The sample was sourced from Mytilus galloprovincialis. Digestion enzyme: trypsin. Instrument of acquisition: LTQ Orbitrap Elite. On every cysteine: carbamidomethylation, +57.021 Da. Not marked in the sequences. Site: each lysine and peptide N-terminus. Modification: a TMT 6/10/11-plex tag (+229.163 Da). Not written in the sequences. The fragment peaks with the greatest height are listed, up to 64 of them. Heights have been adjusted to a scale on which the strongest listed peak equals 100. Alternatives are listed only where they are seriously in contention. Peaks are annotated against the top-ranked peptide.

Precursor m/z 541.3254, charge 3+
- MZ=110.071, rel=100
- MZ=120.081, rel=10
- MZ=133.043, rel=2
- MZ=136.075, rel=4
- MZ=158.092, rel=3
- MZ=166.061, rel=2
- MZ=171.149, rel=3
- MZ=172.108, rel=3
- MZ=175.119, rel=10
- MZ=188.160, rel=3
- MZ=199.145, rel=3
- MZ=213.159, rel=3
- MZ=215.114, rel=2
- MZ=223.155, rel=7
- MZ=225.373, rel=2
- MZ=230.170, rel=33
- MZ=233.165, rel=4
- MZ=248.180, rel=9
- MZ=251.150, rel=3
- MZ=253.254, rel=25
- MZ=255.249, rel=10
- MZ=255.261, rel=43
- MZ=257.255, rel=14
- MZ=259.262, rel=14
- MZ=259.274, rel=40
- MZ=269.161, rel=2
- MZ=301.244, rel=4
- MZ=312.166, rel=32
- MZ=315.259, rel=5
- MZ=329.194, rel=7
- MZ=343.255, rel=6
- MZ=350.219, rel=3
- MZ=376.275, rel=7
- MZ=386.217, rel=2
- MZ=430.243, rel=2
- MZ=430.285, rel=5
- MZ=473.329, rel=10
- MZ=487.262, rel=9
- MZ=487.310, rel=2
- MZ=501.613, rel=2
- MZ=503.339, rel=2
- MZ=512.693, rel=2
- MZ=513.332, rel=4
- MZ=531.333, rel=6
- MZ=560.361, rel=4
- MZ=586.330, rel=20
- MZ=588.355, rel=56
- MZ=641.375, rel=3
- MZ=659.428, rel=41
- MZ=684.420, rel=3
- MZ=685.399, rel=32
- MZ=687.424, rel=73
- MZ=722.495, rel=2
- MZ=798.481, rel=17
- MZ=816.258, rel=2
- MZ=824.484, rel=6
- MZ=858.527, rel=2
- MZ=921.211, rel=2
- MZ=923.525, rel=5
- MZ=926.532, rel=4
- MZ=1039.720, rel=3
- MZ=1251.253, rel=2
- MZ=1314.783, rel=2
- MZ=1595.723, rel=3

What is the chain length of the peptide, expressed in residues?
Length: 14 residues.

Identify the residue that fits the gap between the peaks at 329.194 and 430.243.
The observed gap, 101.049, agrees with the residue mass of threonine (T), 101.048.

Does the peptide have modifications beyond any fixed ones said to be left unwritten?
No, there is none to report.

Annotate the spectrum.
y1 175.12
y3 329.19
y4 430.24
y5 487.26
y6 586.33
y7 685.40
y8 798.48
b1 343.26
b2 430.29
b3 531.33
b4 588.36
b5 687.42
b6 824.48
y1-NH3 158.09
y2-NH3 215.11
y3-NH3 312.17
a1 315.26
a3 503.34
a4 560.36
a5 659.43
int. VV-CO 171.15
int. VV 199.15
int. IV 213.16
int. HI-CO 223.16
int. HI 251.15
int. VHI 350.22
Imm-H 110.07
tag ion 230.17

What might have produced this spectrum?
LSTGVHIVVGTPGR (0.99)